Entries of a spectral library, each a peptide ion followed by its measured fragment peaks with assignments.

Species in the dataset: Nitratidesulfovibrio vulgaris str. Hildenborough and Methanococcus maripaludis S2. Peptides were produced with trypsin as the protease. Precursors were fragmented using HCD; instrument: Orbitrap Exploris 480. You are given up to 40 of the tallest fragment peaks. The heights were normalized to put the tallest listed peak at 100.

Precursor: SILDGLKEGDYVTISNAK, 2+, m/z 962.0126
106.8934, 30
106.9492, 19
129.1024, 49 <y1-H2O>
147.1130, 22 <y1>
173.1287, 49 <a2>
201.1237, 60 <b2>
218.1508, 25 <y2>
286.1403, 17 <int. LDG>
332.1937, 29 <y3>
402.1988, 18 <y4-NH3>
419.2255, 100 <y4>
468.2459, 32 <b5-H2O>
486.2554, 28 <b5>
532.3098, 27 <y5>
571.3470, 29 <a6>
599.3430, 22 <b6>
633.3580, 60 <y6>
662.8414, 30 <y12(2+)>
687.3527, 18 <b13-H2O(2+)>
692.3236, 16
696.3513, 17 <b13(2+)>
747.8958, 76 <y14(2+)>
805.4097, 36 <y15(2+)>
856.4810, 41 <b8>
861.9514, 75 <y16(2+)>
895.4889, 37 <y8>
953.0011, 51 <prec-H2O(2+)>
1028.5271, 31 <b10>
1067.5387, 74 <y10>
1091.4728, 16
1191.5917, 24 <b11>
1196.5801, 100 <y11>
1290.6512, 36 <b12>
1291.6226, 25
1324.6770, 78 <y12>
1373.6941, 18 <b13-H2O>
1391.7004, 21 <b13>
1494.7736, 18 <y14>
1504.7937, 18 <b14>
1609.8090, 20 <y15>
P(correct): 0.99

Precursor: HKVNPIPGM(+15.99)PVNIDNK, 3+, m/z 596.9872
110.0715, 12 <H immonium>
115.0868, 6
120.0810, 5
129.1025, 12 <y1-H2O>
147.1130, 5 <y1>
183.1499, 4
199.1451, 4
261.1563, 6 <y2>
266.1596, 6 <b2>
274.6697, 4
280.1537, 14 <b5-NH3(2+)>
288.6666, 22 <b5(2+)>
302.1174, 10 <int. PGM(+15.99)>
322.6981, 11
331.2115, 100
336.6965, 6 <b6-NH3(2+)>
345.2093, 19 <b6(2+)>
358.2095, 6
441.2286, 11
462.2452, 4 <b4-NH3>
479.2742, 8 <b4>
496.2715, 4
497.7709, 7
518.7749, 6 <y10-CH4SO(2+)>
547.3381, 7
550.7752, 22 <y10(2+)>
588.3212, 3
603.3093, 7 <y5>
689.4102, 17 <b6>
690.3943, 8
712.3743, 8
744.3917, 8
799.4329, 26 <y7>
835.4689, 3
840.3891, 4
881.4470, 6
991.5443, 4
1003.4908, 5 <y9>
1036.5448, 27 <y10-CH4SO>
1100.5442, 42 <y10>
P(correct): 0.99

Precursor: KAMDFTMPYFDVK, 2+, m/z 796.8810
101.1077, 8 <a1>
110.0720, 8
120.0813, 19 <F immonium>
129.1028, 100 <y1-H2O>
130.0869, 16 <y1-NH3>
136.0762, 16 <Y immonium>
147.1134, 36 <y1>
159.0922, 8
183.1140, 8 <b2-NH3>
200.1401, 16 <b2>
246.1824, 44 <y2>
261.1252, 7 <int. PY>
313.1706, 7 <b3-H2O>
331.1819, 11 <b3>
361.2099, 14 <y3>
400.2037, 7
446.2086, 21 <b4>
508.2785, 14 <y4>
523.2208, 42 <int. PYFD>
593.2762, 8 <b5>
594.2908, 8
622.2882, 10 <int. PYFDV>
694.3256, 12 <b6>
750.3824, 7 <y6-H2O>
768.3962, 71 <y6>
788.3789, 12
807.3549, 9 <b7-H2O>
825.3672, 44 <b7>
899.4364, 21 <y7>
1000.4840, 24 <y8>
1027.6150, 10
1085.4734, 12
1086.4594, 7
1147.5551, 22 <y9>
1190.6830, 10
1262.5850, 16 <y10>
1347.5840, 23 <b11>
1393.6243, 19 <y11>
1464.6641, 16 <y12>
1465.6639, 16 <y12 isotope>
P(correct): 0.99